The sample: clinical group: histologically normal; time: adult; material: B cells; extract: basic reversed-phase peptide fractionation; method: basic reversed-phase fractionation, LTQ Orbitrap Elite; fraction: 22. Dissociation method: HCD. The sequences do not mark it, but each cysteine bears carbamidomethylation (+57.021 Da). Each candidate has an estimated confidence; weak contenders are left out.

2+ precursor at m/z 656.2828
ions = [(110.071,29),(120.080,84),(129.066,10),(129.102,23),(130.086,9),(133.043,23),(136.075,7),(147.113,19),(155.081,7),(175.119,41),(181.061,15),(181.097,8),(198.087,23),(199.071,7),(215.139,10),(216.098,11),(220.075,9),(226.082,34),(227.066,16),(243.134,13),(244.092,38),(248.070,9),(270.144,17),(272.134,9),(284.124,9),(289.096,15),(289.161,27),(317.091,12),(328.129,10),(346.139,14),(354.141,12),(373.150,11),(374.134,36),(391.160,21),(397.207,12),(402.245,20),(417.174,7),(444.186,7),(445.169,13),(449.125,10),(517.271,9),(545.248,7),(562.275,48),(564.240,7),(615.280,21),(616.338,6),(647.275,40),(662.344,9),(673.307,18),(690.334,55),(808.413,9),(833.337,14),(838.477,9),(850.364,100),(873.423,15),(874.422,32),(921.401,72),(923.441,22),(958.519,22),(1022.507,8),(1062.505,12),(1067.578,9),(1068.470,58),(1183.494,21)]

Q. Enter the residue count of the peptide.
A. The peptide is 10 residues long.

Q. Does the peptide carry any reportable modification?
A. None.

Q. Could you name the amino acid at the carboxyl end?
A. R = arginine.

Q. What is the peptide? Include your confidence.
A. QDFACQCLNR
Posterior probability: 0.99

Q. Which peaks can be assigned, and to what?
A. 175.12 is y1 +R; 289.16 is y2 +N; 402.25 is y3 +L; 562.28 is y4 +C; 690.33 is y5 +Q; 850.36 is y6 +C; 921.40 is y7 +A; 1068.47 is y8 +F; 1183.49 is y9 +D; 244.09 is b2 +QD; 391.16 is b3 +F; 272.13 is y2-NH3; 545.25 is y4-NH3; 673.31 is y5-NH3; 833.34 is y6-NH3; 417.17 is y6-NH3(2+); 226.08 is b2-H2O; 227.07 is b2-NH3; 373.15 is b3-H2O; 374.13 is b3-NH3; 444.19 is b4-H2O; 445.17 is b4-NH3; 216.10 is a2; 647.28 is p-H2O(2+); 289.10 is int. CQ; 449.13 is int. CQC; 120.08 is imm F; 133.04 is imm C(cam)

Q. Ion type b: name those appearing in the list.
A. b2 and b3.